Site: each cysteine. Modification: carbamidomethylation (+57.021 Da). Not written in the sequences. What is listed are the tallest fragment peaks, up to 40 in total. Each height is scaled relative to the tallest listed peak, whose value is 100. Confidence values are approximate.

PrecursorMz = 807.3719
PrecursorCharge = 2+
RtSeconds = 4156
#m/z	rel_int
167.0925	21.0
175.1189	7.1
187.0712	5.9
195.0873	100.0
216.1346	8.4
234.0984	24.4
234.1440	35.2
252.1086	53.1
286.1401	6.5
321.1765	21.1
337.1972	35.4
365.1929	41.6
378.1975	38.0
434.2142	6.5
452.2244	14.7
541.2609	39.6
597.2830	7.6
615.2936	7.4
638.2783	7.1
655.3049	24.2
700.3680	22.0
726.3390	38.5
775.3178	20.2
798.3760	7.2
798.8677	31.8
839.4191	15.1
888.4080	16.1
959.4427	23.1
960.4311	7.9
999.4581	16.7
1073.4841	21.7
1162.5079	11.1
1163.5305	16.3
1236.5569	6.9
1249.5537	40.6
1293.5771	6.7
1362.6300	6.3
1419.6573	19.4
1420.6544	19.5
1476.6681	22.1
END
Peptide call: HGGISYCIANYGSSK
How sure: very high
PTMs: only the fixed ones; Molecular formula: C69H104N20O23S; Monoisotopic mass: 1612.7304 Da; Bonds covered: 13 of 14; Protein match: Lipoprotein (SPO2776, Q5LPS3); Protein positions: 83-97; Organism: Ruegeria pomeroyi; Observed mass: 1612.729 Da; Residues the ladder does not order: S14-K15
Explained peaks: a2 167.0925, b2 195.0873, y2-H2O 216.1346, b3-H2O 234.0984, y2 234.1440, b3 252.1086, y3 321.1765, a4 337.1972, b4 365.1929, y4 378.1975, b5-H2O 434.2142, b5 452.2244, y5 541.2609, b6-H2O 597.2830, b6 615.2936, y6-NH3 638.2783, y6 655.3049, y7 726.3390, b7 775.3178, prec-H2O++ 798.3760, prec-NH3++ 798.8677, y8 839.4191, b8 888.4080, b9 959.4427, y9 999.4581, b10 1073.4841, y10 1162.5079, b11 1236.5569, y11 1249.5537, b12 1293.5771, y12 1362.6300, y13 1419.6573, y13 isotope 1420.6544, y14 1476.6681

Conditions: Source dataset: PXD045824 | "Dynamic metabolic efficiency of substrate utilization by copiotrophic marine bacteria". The study's record names Alteromonas macleodii and Ruegeria pomeroyi DSS-3. Experimental condition: strain: DSS-3; material: cells; medium: acetate. Protease for the digest: trypsin. MS used: Orbitrap Fusion.